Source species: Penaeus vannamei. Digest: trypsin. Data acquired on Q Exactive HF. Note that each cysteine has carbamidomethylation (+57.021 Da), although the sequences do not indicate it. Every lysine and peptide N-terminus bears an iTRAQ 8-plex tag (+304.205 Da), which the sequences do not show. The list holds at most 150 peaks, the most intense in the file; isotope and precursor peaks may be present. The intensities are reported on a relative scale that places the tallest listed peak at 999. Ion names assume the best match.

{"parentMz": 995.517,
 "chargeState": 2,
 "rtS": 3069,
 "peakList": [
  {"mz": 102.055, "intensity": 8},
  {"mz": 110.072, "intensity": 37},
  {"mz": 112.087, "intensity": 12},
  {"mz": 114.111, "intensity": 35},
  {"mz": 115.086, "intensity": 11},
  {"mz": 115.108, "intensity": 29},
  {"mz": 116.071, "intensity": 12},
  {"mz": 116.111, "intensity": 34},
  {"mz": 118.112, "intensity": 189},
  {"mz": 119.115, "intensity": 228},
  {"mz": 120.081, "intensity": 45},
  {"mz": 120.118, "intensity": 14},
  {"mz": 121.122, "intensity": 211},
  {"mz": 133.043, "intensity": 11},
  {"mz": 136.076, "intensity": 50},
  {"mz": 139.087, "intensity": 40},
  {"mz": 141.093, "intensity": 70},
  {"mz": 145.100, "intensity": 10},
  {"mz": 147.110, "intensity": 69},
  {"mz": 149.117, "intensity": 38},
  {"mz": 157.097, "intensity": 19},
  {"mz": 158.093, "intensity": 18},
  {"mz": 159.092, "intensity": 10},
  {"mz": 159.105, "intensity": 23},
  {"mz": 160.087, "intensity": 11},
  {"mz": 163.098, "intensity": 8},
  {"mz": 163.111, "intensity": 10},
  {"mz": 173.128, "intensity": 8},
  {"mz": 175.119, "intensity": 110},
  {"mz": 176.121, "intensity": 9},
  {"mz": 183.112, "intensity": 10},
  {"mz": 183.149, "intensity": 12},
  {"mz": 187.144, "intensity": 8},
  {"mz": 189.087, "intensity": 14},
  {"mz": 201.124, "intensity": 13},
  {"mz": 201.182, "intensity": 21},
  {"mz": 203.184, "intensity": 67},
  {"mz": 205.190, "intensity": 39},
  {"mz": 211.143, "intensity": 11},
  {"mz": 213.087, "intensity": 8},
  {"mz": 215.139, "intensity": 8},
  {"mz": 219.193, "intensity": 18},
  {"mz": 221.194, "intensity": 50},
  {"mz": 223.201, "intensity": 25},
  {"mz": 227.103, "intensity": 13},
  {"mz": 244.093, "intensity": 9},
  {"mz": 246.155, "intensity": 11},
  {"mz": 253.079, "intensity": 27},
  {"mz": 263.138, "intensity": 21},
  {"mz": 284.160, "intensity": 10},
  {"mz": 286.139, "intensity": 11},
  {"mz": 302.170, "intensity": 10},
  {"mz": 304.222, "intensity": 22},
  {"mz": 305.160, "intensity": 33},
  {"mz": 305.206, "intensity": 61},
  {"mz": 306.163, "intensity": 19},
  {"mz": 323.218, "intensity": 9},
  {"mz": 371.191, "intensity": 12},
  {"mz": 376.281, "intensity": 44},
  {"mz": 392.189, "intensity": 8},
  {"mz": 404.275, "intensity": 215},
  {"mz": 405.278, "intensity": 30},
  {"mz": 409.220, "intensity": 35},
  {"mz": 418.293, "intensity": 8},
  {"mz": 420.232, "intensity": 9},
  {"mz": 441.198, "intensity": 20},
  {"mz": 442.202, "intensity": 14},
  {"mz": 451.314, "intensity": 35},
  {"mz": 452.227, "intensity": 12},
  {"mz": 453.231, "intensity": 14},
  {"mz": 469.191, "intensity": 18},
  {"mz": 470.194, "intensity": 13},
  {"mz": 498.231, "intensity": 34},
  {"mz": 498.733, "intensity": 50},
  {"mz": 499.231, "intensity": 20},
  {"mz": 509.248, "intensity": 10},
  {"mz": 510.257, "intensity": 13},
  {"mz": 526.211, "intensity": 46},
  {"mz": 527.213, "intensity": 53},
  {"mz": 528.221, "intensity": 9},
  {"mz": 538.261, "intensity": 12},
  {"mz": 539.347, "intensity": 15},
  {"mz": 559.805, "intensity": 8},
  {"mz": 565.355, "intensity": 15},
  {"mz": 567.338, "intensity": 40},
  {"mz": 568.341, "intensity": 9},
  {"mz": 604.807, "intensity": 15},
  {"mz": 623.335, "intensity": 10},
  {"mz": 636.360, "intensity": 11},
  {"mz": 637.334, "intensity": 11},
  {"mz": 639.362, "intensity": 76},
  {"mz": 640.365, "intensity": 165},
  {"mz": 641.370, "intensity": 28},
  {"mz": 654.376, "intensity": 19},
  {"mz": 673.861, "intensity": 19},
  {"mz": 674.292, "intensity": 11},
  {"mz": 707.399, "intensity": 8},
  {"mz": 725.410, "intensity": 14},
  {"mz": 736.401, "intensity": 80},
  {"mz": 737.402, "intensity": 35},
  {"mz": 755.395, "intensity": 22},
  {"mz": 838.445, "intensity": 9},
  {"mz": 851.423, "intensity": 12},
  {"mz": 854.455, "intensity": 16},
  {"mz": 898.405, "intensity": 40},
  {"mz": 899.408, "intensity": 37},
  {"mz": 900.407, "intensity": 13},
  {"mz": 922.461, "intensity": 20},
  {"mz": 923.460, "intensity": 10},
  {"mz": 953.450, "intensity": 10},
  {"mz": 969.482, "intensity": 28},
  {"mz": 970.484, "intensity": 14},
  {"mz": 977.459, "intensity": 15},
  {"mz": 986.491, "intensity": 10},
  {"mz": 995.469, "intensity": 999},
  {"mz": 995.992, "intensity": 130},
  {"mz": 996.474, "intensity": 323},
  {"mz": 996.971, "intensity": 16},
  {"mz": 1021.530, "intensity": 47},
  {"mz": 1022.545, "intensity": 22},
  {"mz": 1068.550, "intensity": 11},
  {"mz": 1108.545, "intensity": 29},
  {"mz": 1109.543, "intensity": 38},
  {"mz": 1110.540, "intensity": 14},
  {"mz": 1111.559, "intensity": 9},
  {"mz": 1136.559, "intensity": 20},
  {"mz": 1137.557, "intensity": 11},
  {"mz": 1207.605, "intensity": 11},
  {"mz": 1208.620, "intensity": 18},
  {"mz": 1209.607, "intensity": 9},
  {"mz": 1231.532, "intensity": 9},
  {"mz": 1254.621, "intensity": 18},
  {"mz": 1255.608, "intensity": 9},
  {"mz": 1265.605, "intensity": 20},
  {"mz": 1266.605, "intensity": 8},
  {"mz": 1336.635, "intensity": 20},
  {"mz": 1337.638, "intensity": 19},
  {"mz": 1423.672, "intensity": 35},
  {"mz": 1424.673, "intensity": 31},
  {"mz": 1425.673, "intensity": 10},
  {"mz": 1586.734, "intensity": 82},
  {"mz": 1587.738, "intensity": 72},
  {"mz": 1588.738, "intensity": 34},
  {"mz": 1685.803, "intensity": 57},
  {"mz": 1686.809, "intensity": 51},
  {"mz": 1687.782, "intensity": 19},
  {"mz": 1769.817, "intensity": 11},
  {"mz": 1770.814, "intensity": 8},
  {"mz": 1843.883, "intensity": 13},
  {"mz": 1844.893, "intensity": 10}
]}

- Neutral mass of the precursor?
  1989.019 Da, where the mass equals 2 times (m/z − 1.00728).

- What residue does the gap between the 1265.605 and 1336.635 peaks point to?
  With a residue mass of 71.037, alanine (A) matches the gap of 71.030.

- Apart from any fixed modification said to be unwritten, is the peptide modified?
  None.

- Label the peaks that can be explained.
  y1 +R 175.119, y2 +A 246.155, y3 +Y 409.220, y4 +E 538.261, y5 +V 637.334, y6 +V 736.401, y7 +D 851.423, y8 +A 922.461, y9 +V 1021.530, y10 +D 1136.559, y11 +E 1265.605, y12 +A 1336.635, y13 +S 1423.672, y14 +Y 1586.734, b1 +V 404.275, b2 +Y 567.338, b3 +S 654.376, b4 +A 725.410, b5 +E 854.455, b6 +D 969.482, b7 +V 1068.550, b9 +AD 1254.621, y1-NH3 158.093, y3-NH3 392.189, b3-H2O 636.360, b4-H2O 707.399, a1 376.281, a2 539.347, precursor-H2O^2 986.491, internal DVA 286.139, imm E 102.055, imm R-NH3 112.087, imm Y 136.076, reporter 114.111, reporter 115.108, reporter 116.111, reporter 118.112, reporter 119.115, reporter 120.118, reporter 121.122, y1 isotope 176.121, b1 isotope 405.278, b2 isotope 568.341, y6 isotope 737.402, y8 isotope 923.460, b6 isotope 970.484, y10 isotope 1137.557, y11 isotope 1266.605, y12 isotope 1337.638, y13 isotope 1424.673, y13 2nd isotope 1425.673, y14 isotope 1587.738, y14 2nd isotope 1588.738

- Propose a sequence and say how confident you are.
  VYSAEDVADVVEYAR
Posterior probability: 90%
Other possibilities: none close

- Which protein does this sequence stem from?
  beta-N-acetylhexosaminidase (C7M84_019218, A0A3R7LU22), residues 167 to 181 (not unique: other genes encoding it, 1).